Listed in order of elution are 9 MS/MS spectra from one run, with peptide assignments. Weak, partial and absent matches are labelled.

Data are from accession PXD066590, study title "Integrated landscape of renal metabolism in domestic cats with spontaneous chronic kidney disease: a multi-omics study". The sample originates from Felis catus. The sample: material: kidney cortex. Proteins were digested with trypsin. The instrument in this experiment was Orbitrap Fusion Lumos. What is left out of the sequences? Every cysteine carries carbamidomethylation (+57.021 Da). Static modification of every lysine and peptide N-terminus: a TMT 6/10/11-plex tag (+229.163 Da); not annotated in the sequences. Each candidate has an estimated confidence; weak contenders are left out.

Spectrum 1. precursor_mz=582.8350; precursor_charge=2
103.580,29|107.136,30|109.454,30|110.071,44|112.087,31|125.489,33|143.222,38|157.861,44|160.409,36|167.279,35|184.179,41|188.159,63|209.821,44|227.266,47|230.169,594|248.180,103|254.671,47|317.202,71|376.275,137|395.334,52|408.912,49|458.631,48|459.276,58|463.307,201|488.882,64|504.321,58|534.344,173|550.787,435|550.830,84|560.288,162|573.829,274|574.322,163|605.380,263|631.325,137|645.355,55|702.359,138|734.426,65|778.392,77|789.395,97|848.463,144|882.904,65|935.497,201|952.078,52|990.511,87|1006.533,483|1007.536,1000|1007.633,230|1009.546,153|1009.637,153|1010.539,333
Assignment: SNEAASK (high, 99%)
Elemental formula: C43[13C]8H87N11[15N]2O17 | Theoretical neutral mass: 1163.6552 Da | Mass error: +0.2 ppm | Cleavages seen: 6 of 6
Assigned peaks:
103.580,29 ?|107.136,30 ?|109.454,30 ?|110.071,44 ?|112.087,31 ?|125.489,33 ?|143.222,38 ?|157.861,44 ?|160.409,36 ?|167.279,35 ?|184.179,41 ?|188.159,63 ?|209.821,44 ?|227.266,47 ?|230.169,594 whole tag|248.180,103 ?|254.671,47 ?|317.202,71 b1|376.275,137 y1|395.334,52 ?|408.912,49 ?|458.631,48 ?|459.276,58 ?|463.307,201 y2|488.882,64 ?|504.321,58 ?|534.344,173 y3|550.787,435 ?|550.830,84 ?|560.288,162 b3|573.829,274 p-18^2|574.322,163 p-17^2|605.380,263 y4|631.325,137 b4|645.355,55 ?|702.359,138 b5|734.426,65 y5|778.392,77 ?|789.395,97 b6|848.463,144 y6|882.904,65 ?|935.497,201 ?|952.078,52 ?|990.511,87 ?|1006.533,483 ?|1007.536,1000 ?|1007.633,230 ?|1009.546,153 ?|1009.637,153 ?|1010.539,333 ?

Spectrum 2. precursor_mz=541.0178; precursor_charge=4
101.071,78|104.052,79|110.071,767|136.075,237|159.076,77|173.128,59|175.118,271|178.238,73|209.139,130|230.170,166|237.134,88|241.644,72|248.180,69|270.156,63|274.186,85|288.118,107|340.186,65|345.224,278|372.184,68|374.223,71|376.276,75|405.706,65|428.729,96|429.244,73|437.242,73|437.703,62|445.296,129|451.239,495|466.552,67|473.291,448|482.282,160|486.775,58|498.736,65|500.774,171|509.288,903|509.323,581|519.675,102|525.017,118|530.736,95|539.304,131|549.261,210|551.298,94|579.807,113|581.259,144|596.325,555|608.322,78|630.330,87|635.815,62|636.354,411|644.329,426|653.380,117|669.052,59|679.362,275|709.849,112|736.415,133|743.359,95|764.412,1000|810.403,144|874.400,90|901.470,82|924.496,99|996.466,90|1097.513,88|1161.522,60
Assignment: SGVYQHVTGEMM(ox)GGHAVR (high, 99%)
Elemental formula: C88[13C]4H146N27[15N]O28S2 | Theoretical neutral mass: 2160.0407 Da | Mass error: +0.6 ppm | Cleavages seen: 16 of 17
Assigned peaks:
101.071,78 imm(Q)|104.052,79 imm(M)|110.071,767 imm(H)|136.075,237 imm(Y)|159.076,77 int. TG|173.128,59 ?|175.118,271 y1|178.238,73 ?|209.139,130 int. HV-28|230.170,166 whole tag|237.134,88 int. HV|241.644,72 y4^2|248.180,69 ?|270.156,63 y5^2|274.186,85 y2|288.118,107 int. TGE|340.186,65 y7-64^2|345.224,278 y3|372.184,68 y7^2|374.223,71 b2|376.276,75 ?|405.706,65 y8-64^2|428.729,96 ?|429.244,73 ?|437.242,73 ?|437.703,62 y8^2|445.296,129 a3|451.239,495 b6^2|466.552,67 y13^3|473.291,448 b3|482.282,160 y4|486.775,58 ?|498.736,65 y10-64^2|500.774,171 b7^2|509.288,903 ?|509.323,581 ?|519.675,102 ?|525.017,118 p-64^4|530.736,95 y10^2|539.304,131 y5|549.261,210 y11-64^2|551.298,94 b8^2|579.807,113 b9^2|581.259,144 y11^2|596.325,555 y6|608.322,78 ?|630.330,87 ?|635.815,62 b10-17^2|636.354,411 b4|644.329,426 b10^2|653.380,117 ?|669.052,59 ?|679.362,275 y7-64|709.849,112 b11^2|736.415,133 a5|743.359,95 y7|764.412,1000 b5|810.403,144 y8-64|874.400,90 y8|901.470,82 b6|924.496,99 ?|996.466,90 y10-64|1097.513,88 y11-64|1161.522,60 y11

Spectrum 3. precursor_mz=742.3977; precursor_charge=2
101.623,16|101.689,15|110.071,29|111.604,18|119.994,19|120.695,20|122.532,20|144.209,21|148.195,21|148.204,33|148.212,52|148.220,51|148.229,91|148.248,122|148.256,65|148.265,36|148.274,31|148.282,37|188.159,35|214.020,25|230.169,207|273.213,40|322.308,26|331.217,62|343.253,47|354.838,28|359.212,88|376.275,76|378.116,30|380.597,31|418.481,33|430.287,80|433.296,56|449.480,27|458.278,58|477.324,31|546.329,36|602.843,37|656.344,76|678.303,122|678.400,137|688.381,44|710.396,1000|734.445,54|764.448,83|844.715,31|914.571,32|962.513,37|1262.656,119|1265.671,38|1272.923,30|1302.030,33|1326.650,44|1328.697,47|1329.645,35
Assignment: EVM(ox)DTWTK (fairly high, 90%)
Elemental formula: C60[13C]8H108N12[15N]2O20S | Theoretical neutral mass: 1482.7794 Da | Mass error: +1.0 ppm | Cleavages seen: 5 of 7
Assigned peaks:
101.623,16 ?|101.689,15 ?|110.071,29 ?|111.604,18 ?|119.994,19 ?|120.695,20 ?|122.532,20 ?|144.209,21 ?|148.195,21 ?|148.204,33 ?|148.212,52 ?|148.220,51 ?|148.229,91 ?|148.248,122 ?|148.256,65 ?|148.265,36 ?|148.274,31 ?|148.282,37 ?|188.159,35 ?|214.020,25 ?|230.169,207 whole tag|273.213,40 ?|322.308,26 ?|331.217,62 a1|343.253,47 ?|354.838,28 ?|359.212,88 b1|376.275,76 y1|378.116,30 ?|380.597,31 ?|418.481,33 ?|430.287,80 a2|433.296,56 ?|449.480,27 ?|458.278,58 b2|477.324,31 y2|546.329,36 ?|602.843,37 ?|656.344,76 b4-64|678.303,122 ?|678.400,137 ?|688.381,44 ?|710.396,1000 p-64^2|734.445,54 ?|764.448,83 y4|844.715,31 ?|914.571,32 ?|962.513,37 y6-64|1262.656,119 ?|1265.671,38 ?|1272.923,30 ?|1302.030,33 ?|1326.650,44 ?|1328.697,47 ?|1329.645,35 ?

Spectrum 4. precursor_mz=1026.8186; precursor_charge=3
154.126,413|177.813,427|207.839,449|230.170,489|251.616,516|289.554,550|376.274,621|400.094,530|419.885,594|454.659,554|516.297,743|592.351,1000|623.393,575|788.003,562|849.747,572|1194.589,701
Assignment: SAQSLSNYNPFEDEDDTGSTVSEK (low, 60%)
Assigned peaks:
154.126,413 ?|177.813,427 ?|207.839,449 ?|230.170,489 whole tag|251.616,516 ?|289.554,550 ?|376.274,621 y1|400.094,530 ?|419.885,594 ?|454.659,554 ?|516.297,743 b3|592.351,1000 y3|623.393,575 ?|788.003,562 ?|849.747,572 ?|1194.589,701 b9

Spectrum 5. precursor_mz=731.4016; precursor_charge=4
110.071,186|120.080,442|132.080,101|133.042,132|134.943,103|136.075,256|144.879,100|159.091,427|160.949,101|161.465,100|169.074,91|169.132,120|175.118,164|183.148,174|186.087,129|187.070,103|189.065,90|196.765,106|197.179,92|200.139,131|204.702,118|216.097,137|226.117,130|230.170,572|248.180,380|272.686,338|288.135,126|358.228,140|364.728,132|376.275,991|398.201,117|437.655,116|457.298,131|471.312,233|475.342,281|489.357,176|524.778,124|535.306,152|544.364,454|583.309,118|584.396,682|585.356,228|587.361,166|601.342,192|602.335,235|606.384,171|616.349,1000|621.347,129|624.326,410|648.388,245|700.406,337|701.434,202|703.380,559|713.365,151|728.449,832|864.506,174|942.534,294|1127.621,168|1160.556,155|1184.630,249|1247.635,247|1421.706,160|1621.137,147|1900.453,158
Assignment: EIEVLENAGPLTTAAGEGAAAPSPAK (fairly high, 90%)
Elemental formula: C122[13C]8H214N30[15N]2O43 | Theoretical neutral mass: 2921.5752 Da | Mass error: +0.7 ppm | Cleavages seen: 8 of 25
Assigned peaks:
110.071,186 ?|120.080,442 ?|132.080,101 ?|133.042,132 ?|134.943,103 ?|136.075,256 ?|144.879,100 ?|159.091,427 ?|160.949,101 ?|161.465,100 ?|169.074,91 ?|169.132,120 ?|175.118,164 ?|183.148,174 ?|186.087,129 ?|187.070,103 ?|189.065,90 ?|196.765,106 ?|197.179,92 ?|200.139,131 ?|204.702,118 ?|216.097,137 ?|226.117,130 int. AGP|230.170,572 whole tag|248.180,380 ?|272.686,338 y3^2|288.135,126 ?|358.228,140 ?|364.728,132 y5^2|376.275,991 y1|398.201,117 ?|437.655,116 ?|457.298,131 ?|471.312,233 ?|475.342,281 ?|489.357,176 ?|524.778,124 ?|535.306,152 ?|544.364,454 y3|583.309,118 ?|584.396,682 ?|585.356,228 ?|587.361,166 ?|601.342,192 b3|602.335,235 ?|606.384,171 ?|616.349,1000 ?|621.347,129 ?|624.326,410 ?|648.388,245 ?|700.406,337 b4|701.434,202 ?|703.380,559 ?|713.365,151 ?|728.449,832 y5|864.506,174 ?|942.534,294 b6|1127.621,168 b8|1160.556,155 ?|1184.630,249 b9|1247.635,247 ?|1421.706,160 ?|1621.137,147 ?|1900.453,158 ?

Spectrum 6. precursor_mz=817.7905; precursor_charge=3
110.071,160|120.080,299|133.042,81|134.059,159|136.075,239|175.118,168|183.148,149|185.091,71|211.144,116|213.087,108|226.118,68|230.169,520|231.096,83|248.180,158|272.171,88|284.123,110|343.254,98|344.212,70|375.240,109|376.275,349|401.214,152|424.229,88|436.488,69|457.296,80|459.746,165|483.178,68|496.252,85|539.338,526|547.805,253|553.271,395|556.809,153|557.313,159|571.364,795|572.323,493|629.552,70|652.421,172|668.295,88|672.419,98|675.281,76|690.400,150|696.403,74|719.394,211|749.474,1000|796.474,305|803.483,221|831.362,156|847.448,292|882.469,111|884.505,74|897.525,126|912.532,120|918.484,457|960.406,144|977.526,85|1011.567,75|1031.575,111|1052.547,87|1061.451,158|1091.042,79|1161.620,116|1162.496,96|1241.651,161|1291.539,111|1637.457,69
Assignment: LLDPQTNTEIANYPIYK (high, 99%)
Elemental formula: C107[13C]8H181N23[15N]2O33 | Theoretical neutral mass: 2450.3463 Da | Mass error: +1.4 ppm | Cleavages seen: 11 of 16
Assigned peaks:
110.071,160 ?|120.080,299 ?|133.042,81 ?|134.059,159 ?|136.075,239 imm(Y)|175.118,168 ?|183.148,149 ?|185.091,71 ?|211.144,116 ?|213.087,108 ?|226.118,68 ?|230.169,520 whole tag|231.096,83 ?|248.180,158 ?|272.171,88 ?|284.123,110 ?|343.254,98 b1|344.212,70 ?|375.240,109 y4^2|376.275,349 y1|401.214,152 ?|424.229,88 ?|436.488,69 ?|457.296,80 ?|459.746,165 ?|483.178,68 ?|496.252,85 ?|539.338,526 y2|547.805,253 ?|553.271,395 ?|556.809,153 ?|557.313,159 ?|571.364,795 b3|572.323,493 ?|629.552,70 ?|652.421,172 y3|668.295,88 ?|672.419,98 ?|675.281,76 ?|690.400,150 ?|696.403,74 ?|719.394,211 ?|749.474,1000 y4|796.474,305 b5|803.483,221 ?|831.362,156 ?|847.448,292 ?|882.469,111 ?|884.505,74 ?|897.525,126 b6|912.532,120 y5|918.484,457 ?|960.406,144 ?|977.526,85 ?|1011.567,75 b7|1031.575,111 ?|1052.547,87 ?|1061.451,158 ?|1091.042,79 ?|1161.620,116 ?|1162.496,96 ?|1241.651,161 b9|1291.539,111 ?|1637.457,69 ?

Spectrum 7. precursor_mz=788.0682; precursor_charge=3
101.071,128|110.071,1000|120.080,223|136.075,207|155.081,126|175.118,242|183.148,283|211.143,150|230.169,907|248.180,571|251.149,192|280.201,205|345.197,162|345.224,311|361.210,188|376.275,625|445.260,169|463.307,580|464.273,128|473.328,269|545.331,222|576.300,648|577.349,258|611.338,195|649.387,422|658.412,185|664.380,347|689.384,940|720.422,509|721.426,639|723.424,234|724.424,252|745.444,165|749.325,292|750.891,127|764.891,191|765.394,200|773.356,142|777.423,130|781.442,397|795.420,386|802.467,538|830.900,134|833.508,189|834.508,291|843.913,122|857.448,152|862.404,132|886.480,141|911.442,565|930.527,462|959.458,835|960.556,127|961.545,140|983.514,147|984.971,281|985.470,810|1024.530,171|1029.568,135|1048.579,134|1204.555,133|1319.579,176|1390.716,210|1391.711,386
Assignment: TNMLLQLDGSTPICEDIGR (high, 99%)
Elemental formula: C96[13C]4H169N26[15N]O34S2 | Theoretical neutral mass: 2361.1871 Da | Mass error: -1.8 ppm | Cleavages seen: 12 of 18
Assigned peaks:
101.071,128 imm(Q)|110.071,1000 ?|120.080,223 ?|136.075,207 ?|155.081,126 ?|175.118,242 y1|183.148,283 ?|211.143,150 ?|230.169,907 whole tag|248.180,571 ?|251.149,192 ?|280.201,205 ?|345.197,162 ?|345.224,311 y3|361.210,188 ?|376.275,625 ?|445.260,169 b2|463.307,580 ?|464.273,128 ?|473.328,269 ?|545.331,222 ?|576.300,648 b3|577.349,258 ?|611.338,195 ?|649.387,422 ?|658.412,185 ?|664.380,347 ?|689.384,940 b4|720.422,509 ?|721.426,639 ?|723.424,234 ?|724.424,252 ?|745.444,165 ?|749.325,292 y6|750.891,127 ?|764.891,191 ?|765.394,200 ?|773.356,142 ?|777.423,130 ?|781.442,397 ?|795.420,386 ?|802.467,538 b5|830.900,134 ?|833.508,189 ?|834.508,291 ?|843.913,122 ?|857.448,152 ?|862.404,132 y7|886.480,141 ?|911.442,565 ?|930.527,462 b6|959.458,835 y8|960.556,127 ?|961.545,140 ?|983.514,147 ?|984.971,281 ?|985.470,810 ?|1024.530,171 ?|1029.568,135 ?|1048.579,134 ?|1204.555,133 y11|1319.579,176 y12|1390.716,210 ?|1391.711,386 ?
Probably mixed in: MIALSVDSVEDHLAWSK/3 at m/z 787.10, with y1 at 376.275, y2 at 463.307, b3 at 545.331, y3 at 649.387, b4 at 658.412, y4 at 720.422, b5 at 745.444, y5 at 833.508

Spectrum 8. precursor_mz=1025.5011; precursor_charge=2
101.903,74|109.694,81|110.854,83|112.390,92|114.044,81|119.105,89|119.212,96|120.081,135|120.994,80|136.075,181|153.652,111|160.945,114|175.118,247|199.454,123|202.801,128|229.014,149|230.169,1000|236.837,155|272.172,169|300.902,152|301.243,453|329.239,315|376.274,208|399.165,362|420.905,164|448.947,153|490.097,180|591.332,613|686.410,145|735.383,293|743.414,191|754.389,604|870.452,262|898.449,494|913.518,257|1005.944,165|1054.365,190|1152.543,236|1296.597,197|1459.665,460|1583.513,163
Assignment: VFDSGYPWDMVFTTR (fairly high, 90%)
Elemental formula: C93[13C]4H137N20[15N]O26S | Theoretical neutral mass: 2048.9869 Da | Mass error: +0.4 ppm | Cleavages seen: 6 of 14
Assigned peaks:
101.903,74 ?|109.694,81 ?|110.854,83 ?|112.390,92 ?|114.044,81 ?|119.105,89 ?|119.212,96 ?|120.081,135 imm(F)|120.994,80 ?|136.075,181 imm(Y)|153.652,111 ?|160.945,114 ?|175.118,247 y1|199.454,123 ?|202.801,128 ?|229.014,149 ?|230.169,1000 whole tag|236.837,155 ?|272.172,169 ?|300.902,152 ?|301.243,453 a1|329.239,315 b1|376.274,208 ?|399.165,362 int. PWD|420.905,164 ?|448.947,153 ?|490.097,180 ?|591.332,613 b3|686.410,145 ?|735.383,293 b5|743.414,191 ?|754.389,604 y6|870.452,262 a6|898.449,494 b6|913.518,257 ?|1005.944,165 ?|1054.365,190 ?|1152.543,236 y9|1296.597,197 b9|1459.665,460 y12|1583.513,163 ?

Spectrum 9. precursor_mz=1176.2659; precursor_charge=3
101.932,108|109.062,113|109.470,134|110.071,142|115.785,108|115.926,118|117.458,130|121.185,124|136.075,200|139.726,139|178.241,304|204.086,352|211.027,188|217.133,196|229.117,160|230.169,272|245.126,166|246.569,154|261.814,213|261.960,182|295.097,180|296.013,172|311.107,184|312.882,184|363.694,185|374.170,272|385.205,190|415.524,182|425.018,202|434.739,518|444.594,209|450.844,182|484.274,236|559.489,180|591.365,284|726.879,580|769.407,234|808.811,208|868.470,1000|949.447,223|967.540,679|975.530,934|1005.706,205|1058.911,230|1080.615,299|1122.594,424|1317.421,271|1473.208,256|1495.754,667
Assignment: DNNPVVVLENELM(ox)YGVPFEFPSEAQSK (fairly high, 90%)
Elemental formula: C153[13C]8H246N34[15N]2O50S | Theoretical neutral mass: 3525.7743 Da | Mass error: +0.4 ppm | Cleavages seen: 8 of 26
Assigned peaks:
101.932,108 ?|109.062,113 ?|109.470,134 ?|110.071,142 ?|115.785,108 ?|115.926,118 ?|117.458,130 ?|121.185,124 ?|136.075,200 imm(Y)|139.726,139 ?|178.241,304 ?|204.086,352 ?|211.027,188 ?|217.133,196 ?|229.117,160 ?|230.169,272 whole tag|245.126,166 ?|246.569,154 ?|261.814,213 ?|261.960,182 ?|295.097,180 ?|296.013,172 ?|311.107,184 ?|312.882,184 ?|363.694,185 ?|374.170,272 int. PFE|385.205,190 ?|415.524,182 ?|425.018,202 ?|434.739,518 ?|444.594,209 ?|450.844,182 ?|484.274,236 ?|559.489,180 ?|591.365,284 y3|726.879,580 ?|769.407,234 b5|808.811,208 ?|868.470,1000 b6|949.447,223 ?|967.540,679 b7|975.530,934 y7|1005.706,205 ?|1058.911,230 ?|1080.615,299 b8|1122.594,424 y8|1317.421,271 ?|1473.208,256 ?|1495.754,667 y11